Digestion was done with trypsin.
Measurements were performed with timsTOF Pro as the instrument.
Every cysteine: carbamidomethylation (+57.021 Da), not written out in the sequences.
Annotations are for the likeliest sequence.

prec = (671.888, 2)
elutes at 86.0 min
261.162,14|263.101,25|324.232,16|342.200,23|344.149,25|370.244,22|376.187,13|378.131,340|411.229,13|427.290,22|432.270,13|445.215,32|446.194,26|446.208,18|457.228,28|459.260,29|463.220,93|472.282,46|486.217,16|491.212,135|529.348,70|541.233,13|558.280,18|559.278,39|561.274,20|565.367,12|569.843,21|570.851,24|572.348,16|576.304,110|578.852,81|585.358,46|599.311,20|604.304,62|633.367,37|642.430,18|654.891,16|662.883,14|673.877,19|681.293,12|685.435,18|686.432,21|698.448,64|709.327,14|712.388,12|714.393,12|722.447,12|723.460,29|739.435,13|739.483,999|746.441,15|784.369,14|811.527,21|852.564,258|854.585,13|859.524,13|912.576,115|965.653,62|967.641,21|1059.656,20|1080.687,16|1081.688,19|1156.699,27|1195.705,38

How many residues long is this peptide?
Residue count: 11.

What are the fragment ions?
529.348 = y4, 642.430 = y5 +I, 739.483 = y6 +P, 370.244 = y6++, 852.564 = y7 +L, 965.653 = y8 +L, 1080.687 = y9 +D, 1195.705 = y10 +D, 263.101 = b2 +FD, 378.131 = b3 +D, 491.212 = b4 +L, 604.304 = b5 +L, 722.447 = y6-NH3, 463.220 = a4, 576.304 = a5, 662.883 = precursor-H2O++, 342.200 = int(DLL), 457.228 = int(DDLL), 1081.688 = y9 iso1

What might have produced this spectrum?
{"FDDLLPILIQR": "very high"}

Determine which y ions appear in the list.
y4, y5, y6, y7, y8, y9 and y10.

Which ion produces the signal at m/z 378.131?
At m/z 378.131 the ion is b3, which denotes the first 3 residues (FDD), charge 1+.

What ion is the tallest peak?
mz=739.483; ion=y6; description=the last 6 residues (PILIQR), charge 1+